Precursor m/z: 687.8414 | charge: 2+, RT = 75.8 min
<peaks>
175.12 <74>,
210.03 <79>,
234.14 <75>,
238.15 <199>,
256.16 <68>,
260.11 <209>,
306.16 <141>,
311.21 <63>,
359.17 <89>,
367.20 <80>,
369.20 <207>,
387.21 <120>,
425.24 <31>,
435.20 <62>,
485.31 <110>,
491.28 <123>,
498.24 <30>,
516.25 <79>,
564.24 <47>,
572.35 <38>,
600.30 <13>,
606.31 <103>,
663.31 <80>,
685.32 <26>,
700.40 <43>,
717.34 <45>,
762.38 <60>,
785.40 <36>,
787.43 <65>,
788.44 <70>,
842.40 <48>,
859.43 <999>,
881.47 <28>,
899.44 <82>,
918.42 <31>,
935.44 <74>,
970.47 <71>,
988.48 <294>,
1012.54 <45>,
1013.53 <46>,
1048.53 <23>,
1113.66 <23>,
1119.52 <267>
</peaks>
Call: [Formyl]-VKMEPVVEEMR [high, 85%]
Modifications: formylation on the N-terminus
Precursor error: -0.0 ppm
Share of listed intensity explained: 64%
Bond coverage: 9 of 10
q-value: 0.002
Source protein: Apolipoprotein A-I (APOA1, B5XBH3)
Precursor neutral mass: 1373.668 Da
Order not fixed by the main ion series: V1-K2
Fragment assignments: y1 175.12 | b2-18 238.15 | b2 256.16 | y2 306.16 | b3-18 369.20 | b3 387.21 | int. EPVV 425.24 | y3 435.20 | b4-18 498.24 | b4 516.25 | y4 564.24 | y5 663.31 | y6 762.38 | y7-17 842.40 | y7 859.43 | y8-18 970.47 | y8 988.48 | y9 1119.52

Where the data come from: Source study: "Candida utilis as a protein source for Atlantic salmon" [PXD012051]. The sample originates from Salmo salar. Sample details: material: blood plasma. Digestion enzyme: trypsin. Data acquired on Q Exactive.